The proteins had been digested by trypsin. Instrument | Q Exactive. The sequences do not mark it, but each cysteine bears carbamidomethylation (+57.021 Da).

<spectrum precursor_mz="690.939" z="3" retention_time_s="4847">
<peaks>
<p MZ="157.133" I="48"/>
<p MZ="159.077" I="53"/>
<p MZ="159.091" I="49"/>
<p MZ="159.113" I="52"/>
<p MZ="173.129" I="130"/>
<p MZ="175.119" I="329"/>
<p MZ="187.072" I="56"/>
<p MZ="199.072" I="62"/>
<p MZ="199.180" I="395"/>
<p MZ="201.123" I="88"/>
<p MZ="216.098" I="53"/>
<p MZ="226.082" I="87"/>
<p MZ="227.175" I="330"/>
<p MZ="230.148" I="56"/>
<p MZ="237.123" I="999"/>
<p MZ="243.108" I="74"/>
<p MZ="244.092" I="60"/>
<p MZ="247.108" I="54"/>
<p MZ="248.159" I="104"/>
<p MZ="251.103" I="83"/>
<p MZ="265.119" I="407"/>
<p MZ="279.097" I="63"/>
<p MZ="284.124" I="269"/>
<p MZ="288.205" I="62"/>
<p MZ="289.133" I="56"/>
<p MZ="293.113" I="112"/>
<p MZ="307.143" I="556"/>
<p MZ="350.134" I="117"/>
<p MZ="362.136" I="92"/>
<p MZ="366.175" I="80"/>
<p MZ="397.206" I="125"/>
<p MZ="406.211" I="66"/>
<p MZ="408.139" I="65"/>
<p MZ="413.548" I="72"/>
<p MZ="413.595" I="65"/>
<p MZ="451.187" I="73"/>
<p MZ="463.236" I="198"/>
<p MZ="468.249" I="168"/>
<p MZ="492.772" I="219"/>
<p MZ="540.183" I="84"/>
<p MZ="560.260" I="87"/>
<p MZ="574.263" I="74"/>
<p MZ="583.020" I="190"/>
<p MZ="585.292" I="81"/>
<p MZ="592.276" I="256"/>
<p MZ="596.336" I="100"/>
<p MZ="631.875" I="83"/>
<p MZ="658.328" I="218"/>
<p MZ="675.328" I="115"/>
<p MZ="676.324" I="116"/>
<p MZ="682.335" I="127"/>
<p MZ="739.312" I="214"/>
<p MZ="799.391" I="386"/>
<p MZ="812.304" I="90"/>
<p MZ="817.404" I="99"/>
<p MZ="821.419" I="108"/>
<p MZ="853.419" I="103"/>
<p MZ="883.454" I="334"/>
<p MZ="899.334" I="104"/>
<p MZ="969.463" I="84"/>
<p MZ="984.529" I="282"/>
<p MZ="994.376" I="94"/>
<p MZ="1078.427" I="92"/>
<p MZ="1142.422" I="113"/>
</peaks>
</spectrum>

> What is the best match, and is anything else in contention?
#1 TYADYESVNECM(ox)EGVCK (0.99)

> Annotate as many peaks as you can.
a2 = 237.123, y2 = 307.143, b2 = 265.119, y5 = 592.276, y6 = 739.312, y4 = 463.236, int. YAD = 350.134, y9 = 1142.422, y7 = 899.334, y9-CH4SO = 1078.427, b7-H2O = 812.304, y5-H2O = 574.263, b4 = 451.187, y3 = 406.211, int. DYE = 408.139, y2-H2O = 289.133, b2-H2O = 247.108

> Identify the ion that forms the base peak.
m/z 237.123 is a2: the first 2 residues (TY), charge 1+, minus CO.